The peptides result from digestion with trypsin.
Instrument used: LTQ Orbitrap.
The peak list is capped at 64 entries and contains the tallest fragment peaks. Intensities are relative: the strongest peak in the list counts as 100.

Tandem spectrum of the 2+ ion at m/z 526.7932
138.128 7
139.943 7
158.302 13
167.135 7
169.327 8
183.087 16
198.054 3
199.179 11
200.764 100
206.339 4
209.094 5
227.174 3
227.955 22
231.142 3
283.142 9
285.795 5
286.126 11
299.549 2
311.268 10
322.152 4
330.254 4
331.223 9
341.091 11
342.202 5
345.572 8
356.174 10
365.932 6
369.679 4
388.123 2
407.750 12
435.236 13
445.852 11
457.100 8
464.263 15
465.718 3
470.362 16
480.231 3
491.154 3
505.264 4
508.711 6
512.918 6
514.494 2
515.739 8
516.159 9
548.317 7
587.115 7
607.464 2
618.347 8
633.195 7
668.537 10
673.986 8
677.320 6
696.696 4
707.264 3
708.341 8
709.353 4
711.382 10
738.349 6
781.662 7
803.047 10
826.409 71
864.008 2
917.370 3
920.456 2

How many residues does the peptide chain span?
Peptide length = 8 residues.

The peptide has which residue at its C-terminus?
Arginine, R.

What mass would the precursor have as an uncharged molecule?
1051.572 Da, which is the difference m/z − 1.00728 multiplied by 2.

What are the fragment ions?
322.15 -> y2 +M(+15.99)R | 435.24 -> y3 +L | 548.32 -> y4 +L | 711.38 -> y5 +Y | 826.41 -> y6 +D | 227.17 -> b2 +LI | 342.20 -> b3 +D | 505.26 -> b4 +Y | 618.35 -> b5 +L | 199.18 -> a2

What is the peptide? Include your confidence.
LIDYLLM(+15.99)R (prob. 99%)

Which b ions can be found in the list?
b2, b3, b4 and b5.

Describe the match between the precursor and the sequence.
The error is -1.7 ppm, given a calculated m/z of 526.7941.

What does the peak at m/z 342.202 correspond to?
The annotation at m/z 342.202 is b3, which stands for the first 3 residues (LID), charge 1+.

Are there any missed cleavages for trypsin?
None present.